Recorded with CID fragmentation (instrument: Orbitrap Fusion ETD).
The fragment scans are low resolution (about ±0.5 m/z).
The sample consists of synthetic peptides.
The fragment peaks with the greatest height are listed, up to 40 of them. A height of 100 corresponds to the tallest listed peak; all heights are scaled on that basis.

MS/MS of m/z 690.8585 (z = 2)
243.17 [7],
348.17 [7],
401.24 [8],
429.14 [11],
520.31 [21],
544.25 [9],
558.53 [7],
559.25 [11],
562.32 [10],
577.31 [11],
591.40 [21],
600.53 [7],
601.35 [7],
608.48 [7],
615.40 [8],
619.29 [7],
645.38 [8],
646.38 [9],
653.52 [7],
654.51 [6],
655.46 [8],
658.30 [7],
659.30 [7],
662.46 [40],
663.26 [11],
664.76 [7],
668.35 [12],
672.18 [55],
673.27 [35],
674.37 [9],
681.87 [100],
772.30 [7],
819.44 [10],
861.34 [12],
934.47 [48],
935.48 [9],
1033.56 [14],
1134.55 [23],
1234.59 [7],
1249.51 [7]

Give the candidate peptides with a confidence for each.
{"MDTVDDLAFLLK": "99%"}

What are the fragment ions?
  520.31 y4
  591.40 y5
  819.44 y7
  934.47 y8
  1033.56 y9
  1134.55 y10
  1249.51 y11
  348.17 b3
  562.32 b5
  861.34 b8
  1234.59 b11
  243.17 y2-NH3
  401.24 y7-H2O^2
  429.14 b4-H2O
  544.25 b5-H2O
  772.30 b7-H2O
  681.87 precursor-H2O^2
  935.48 y8 iso1

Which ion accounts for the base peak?
Ion: precursor-H2O^2. m/z: 681.87. Corresponds to the whole peptide after loss of water.